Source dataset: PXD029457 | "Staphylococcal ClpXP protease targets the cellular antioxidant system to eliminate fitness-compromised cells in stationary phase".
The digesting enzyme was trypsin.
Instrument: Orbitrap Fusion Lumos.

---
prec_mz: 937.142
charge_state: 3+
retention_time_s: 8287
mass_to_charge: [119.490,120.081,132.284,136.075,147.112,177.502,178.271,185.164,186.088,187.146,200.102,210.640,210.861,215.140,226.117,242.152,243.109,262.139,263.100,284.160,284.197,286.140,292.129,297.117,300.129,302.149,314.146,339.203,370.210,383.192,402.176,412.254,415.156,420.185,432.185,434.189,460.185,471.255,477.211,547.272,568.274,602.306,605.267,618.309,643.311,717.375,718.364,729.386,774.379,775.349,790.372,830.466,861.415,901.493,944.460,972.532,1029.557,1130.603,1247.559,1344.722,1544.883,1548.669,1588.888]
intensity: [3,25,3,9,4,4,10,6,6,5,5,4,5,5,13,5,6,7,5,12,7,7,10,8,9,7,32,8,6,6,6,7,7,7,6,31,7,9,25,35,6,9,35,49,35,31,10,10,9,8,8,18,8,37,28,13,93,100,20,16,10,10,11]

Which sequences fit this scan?
- ANQYQPSVIMDFATLTGAAIVALGDDK: 99%

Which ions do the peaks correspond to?
  1130.603 y12
  1029.557 y11
  618.309 y6
  901.493 y9
  605.267 b5
  547.272 y5
  643.311 int(PSVIMD)
  314.146 b3
  717.375 y7
  434.189 y4
  477.211 b4
  120.081 imm F
  1247.559 b11
  830.466 y8
  1344.722 y14
  226.117 int(QP)
  972.532 y10
  284.160 int(PSV)
  292.129 int(QY)
  136.075 imm Y
  297.117 b3-NH3
  460.185 b4-NH3
  420.185 int(QYQ)
  284.197 int(AIV)
  286.140 int(LGD)
  262.139 y2
  186.088 b2
  243.109 int(NQ)
  215.140 int(TL)
  187.146 int(TL-CO)
  200.102 int(GAA)
  263.100 int(DF)
  147.112 y1

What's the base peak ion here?
The m/z 1130.603 peak is y12, meaning the last 12 residues (TGAAIVALGDDK), charge 1+.

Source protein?
Probable cytosol aminopeptidase (GAY51_03345, A0A6A9GS39), residues 355 to 381; number of other genes with the same peptide: 7.

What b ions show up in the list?
b2, b3, b4, b5 and b11.